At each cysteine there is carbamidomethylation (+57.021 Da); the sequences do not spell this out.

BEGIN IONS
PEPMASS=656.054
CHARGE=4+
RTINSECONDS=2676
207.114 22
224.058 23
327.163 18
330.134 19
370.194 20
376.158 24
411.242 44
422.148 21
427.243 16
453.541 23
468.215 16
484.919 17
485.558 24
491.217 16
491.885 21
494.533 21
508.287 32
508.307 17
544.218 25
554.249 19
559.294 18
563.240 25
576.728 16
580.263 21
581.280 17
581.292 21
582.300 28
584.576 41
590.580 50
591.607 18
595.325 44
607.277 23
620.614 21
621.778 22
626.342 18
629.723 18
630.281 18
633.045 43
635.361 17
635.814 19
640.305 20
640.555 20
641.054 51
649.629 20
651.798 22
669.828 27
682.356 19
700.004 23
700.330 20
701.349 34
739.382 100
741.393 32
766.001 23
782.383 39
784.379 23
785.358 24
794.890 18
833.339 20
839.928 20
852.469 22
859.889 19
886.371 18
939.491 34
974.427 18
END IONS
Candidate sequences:
#1 M[Oxidation]EENEGHIVDIHDFSLGSSPHVR	95%
Formula: C111H169N33O39S | Protein's organism: Homo sapiens | Precursor neutral mass: 2620.187 Da | Specificity: one end was not made by the enzyme | Order taken from the database: M1-E2, E3-N4, E5-H7, I8-I11, H12-F14, H21-R23
Fragment annotation: 370.194: y7++ | 411.242: y3 | 422.148: b7++ | 508.307: y4 | 576.728: b10-H2O++ | 590.580: b15+++ | 595.325: y5 | 651.798: prec-NH3++++ | 669.828: y12++ | 682.356: y6 | 701.349: y19+++ | 739.382: y7 | 782.383: y21+++ | 833.339: b14-NH3++ | 852.469: y8 | 939.491: y9

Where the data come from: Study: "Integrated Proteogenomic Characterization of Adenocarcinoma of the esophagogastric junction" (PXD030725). Species sampled: Homo sapiens. Recorded for this sample: material: esophagogastric junction tissue. Proteins were cut into peptides with trypsin. Spectrometer: autoflex.